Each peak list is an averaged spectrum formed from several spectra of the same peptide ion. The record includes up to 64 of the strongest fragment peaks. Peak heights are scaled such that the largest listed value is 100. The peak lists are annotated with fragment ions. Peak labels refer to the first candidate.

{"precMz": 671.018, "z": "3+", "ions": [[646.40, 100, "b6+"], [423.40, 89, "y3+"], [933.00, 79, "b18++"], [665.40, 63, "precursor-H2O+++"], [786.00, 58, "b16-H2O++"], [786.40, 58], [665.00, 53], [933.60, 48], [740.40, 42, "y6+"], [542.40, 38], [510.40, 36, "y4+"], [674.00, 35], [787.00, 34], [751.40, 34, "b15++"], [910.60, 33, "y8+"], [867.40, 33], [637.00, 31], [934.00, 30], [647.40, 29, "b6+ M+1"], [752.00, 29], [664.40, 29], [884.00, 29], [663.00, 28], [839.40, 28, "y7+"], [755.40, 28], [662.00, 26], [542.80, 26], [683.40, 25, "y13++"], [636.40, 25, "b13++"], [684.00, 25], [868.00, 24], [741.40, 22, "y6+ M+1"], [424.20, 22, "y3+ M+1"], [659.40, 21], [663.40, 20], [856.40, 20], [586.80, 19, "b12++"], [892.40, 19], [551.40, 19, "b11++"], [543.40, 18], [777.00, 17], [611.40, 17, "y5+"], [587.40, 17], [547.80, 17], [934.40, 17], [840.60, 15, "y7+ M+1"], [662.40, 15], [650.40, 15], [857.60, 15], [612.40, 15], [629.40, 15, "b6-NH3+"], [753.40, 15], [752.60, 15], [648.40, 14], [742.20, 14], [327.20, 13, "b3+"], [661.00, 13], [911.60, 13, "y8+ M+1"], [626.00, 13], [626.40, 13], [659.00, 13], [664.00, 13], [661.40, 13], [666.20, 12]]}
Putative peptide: VQVYGVPADTAAVETSYIK
Est. probability: 99%
Not ruled out: none
Modified residues: none
Theoretical neutral mass: 2010.0310 Da

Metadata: The analysed material came from Danio rerio. For these spectra the fragmentation method was CID. Expect fragment mass errors of up to 0.5 m/z.